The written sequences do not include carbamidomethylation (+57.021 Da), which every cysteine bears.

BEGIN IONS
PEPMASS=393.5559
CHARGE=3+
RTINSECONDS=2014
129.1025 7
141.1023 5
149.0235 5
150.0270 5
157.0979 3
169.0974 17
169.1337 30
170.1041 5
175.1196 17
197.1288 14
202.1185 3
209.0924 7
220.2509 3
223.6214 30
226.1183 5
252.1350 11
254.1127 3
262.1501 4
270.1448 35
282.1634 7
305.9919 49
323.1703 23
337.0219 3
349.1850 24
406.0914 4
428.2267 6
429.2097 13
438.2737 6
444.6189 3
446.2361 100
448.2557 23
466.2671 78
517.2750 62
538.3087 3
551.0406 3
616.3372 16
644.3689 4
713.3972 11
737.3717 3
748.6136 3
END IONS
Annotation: y1 175.1196 | y2 262.1501 | y3 349.1850 | y4 446.2361 | y4(2+) 223.6214 | y5 517.2750 | y6 616.3372 | y7 713.3972 | b2 169.0974 | b3 270.1448 | b5 466.2671 | y4-H2O 428.2267 | y4-NH3 429.2097 | b3-H2O 252.1350 | b5-H2O 448.2557 | b7-H2O 644.3689 | a2 141.1023 | a5 438.2737 | PV-CO internal 169.1337 | PV internal 197.1288
Sequence: PATPVPVAPSSR
P(correct): 99%
Next best: none
Formula: C52H87N15O16
Mass error: +0.3 ppm
Matched intensity: 78%
Backbone bonds with an ion: 9 of 11
Protein match: Hairy/enhancer-of-split related with YRPW motif-like protein (HEYL, Q9NQ87)
Position in protein: 254-265
Species: Homo sapiens
Observed mass: 1177.646 Da
Residues whose order the peaks leave open: P1-A2, P4-V5

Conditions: Organism of origin: Homo sapiens. The peptides come from proteins digested with trypsin. The spectra were recorded with HCD fragmentation.